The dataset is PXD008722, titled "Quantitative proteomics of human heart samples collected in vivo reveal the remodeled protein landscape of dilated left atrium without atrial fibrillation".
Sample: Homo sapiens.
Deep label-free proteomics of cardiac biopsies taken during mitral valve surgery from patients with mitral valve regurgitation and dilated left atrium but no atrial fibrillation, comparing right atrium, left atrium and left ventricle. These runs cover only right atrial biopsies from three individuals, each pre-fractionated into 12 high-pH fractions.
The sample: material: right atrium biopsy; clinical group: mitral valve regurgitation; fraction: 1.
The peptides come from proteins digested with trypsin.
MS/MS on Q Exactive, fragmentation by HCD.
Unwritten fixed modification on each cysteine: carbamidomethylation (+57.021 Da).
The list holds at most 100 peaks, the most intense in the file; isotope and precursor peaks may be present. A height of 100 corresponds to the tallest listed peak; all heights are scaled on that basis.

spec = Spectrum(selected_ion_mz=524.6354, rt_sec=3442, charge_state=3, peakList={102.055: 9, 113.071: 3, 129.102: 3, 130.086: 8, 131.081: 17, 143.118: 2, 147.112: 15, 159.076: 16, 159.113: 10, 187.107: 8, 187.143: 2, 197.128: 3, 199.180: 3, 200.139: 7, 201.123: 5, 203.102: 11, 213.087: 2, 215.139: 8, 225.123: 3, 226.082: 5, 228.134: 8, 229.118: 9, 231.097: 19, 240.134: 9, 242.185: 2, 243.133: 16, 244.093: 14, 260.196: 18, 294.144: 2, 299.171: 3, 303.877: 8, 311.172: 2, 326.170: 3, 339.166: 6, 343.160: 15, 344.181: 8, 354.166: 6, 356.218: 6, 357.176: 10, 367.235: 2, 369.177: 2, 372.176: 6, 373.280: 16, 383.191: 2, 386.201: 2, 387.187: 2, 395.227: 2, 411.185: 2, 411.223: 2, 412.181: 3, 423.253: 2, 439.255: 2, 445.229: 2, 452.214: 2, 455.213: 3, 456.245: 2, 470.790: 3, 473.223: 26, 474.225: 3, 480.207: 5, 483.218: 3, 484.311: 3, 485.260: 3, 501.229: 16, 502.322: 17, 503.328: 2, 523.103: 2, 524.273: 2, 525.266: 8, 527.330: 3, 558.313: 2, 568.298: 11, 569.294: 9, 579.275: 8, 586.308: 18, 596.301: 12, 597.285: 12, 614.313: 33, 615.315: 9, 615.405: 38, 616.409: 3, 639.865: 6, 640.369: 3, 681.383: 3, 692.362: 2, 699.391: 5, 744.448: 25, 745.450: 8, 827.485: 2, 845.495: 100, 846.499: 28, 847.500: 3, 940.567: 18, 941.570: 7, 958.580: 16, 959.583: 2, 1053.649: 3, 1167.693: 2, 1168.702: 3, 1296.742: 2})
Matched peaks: 845.50 = y7, 615.41 = y5, 614.31 = b6, 846.50 = y7 M+1, 473.22 = internal TEIE, 744.45 = y6, 231.10 = internal TE, 940.57 = y8-H2O, 260.20 = y2, 131.08 = a2, 502.32 = y4, 243.13 = internal EI, 373.28 = y3, 501.23 = b5, 159.08 = b2, 958.58 = y8, 343.16 = internal VEN, 147.11 = y1, 244.09 = internal EN, 597.29 = b6-NH3, 596.30 = b6-H2O, 203.10 = internal TE-CO, 159.11 = internal SV-CO, 357.18 = internal ENL, 229.12 = internal VE, 240.13 = b3-H2O, 615.32 = b6 M+1, 102.06 = imm. E, 215.14 = internal LT, 130.09 = y1-NH3, 228.13 = internal NL, 344.18 = internal LTE, 745.45 = y6 M+1, 187.11 = internal SV, 941.57 = y8-H2O M+1, 200.14 = internal NL-CO, 354.17 = internal EIE-H2O, 372.18 = internal EIE, 339.17 = internal ENL-H2O, 356.22 = internal IEI, 226.08 = internal EN-H2O, 201.12 = internal VE-CO, 616.41 = y5 M+1, 129.10 = y1-H2O, 197.13 = internal LT-H2O, 470.79 = y8-H2O(2+), 484.31 = y4-H2O, 1053.65 = y9-H2O, 1168.70 = y10-H2O M+1, 474.23 = internal TEIE M+1, 485.26 = internal EIEI, 483.22 = b5-H2O, 326.17 = internal LTE-H2O, 225.12 = internal EI-H2O, 847.50 = y7 M+2, 527.33 = y9-H2O(2+), 959.58 = y8 M+1, 1167.69 = y10-H2O, 827.49 = y7-H2O, 242.19 = y2-H2O, 187.14 = y3(2+), 1296.74 = y11-H2O, 503.33 = y4 M+1, 213.09 = internal TE-H2O, 387.19 = b4, 456.25 = internal VENL, 369.18 = b4-H2O, 423.25 = y7(2+)
Best hit: ASVENLLTEIEILK, high
PTMs: none; Calculated mass: 1570.8818 Da; Mass error: +1.6 ppm; Bonds covered: 11 of 13; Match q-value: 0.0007; Protein: Serine/threonine-protein kinase ULK3 (ULK3, Q6PHR2); Position in protein: 54-67; Taxon: Homo sapiens; Observed mass: 1570.884 Da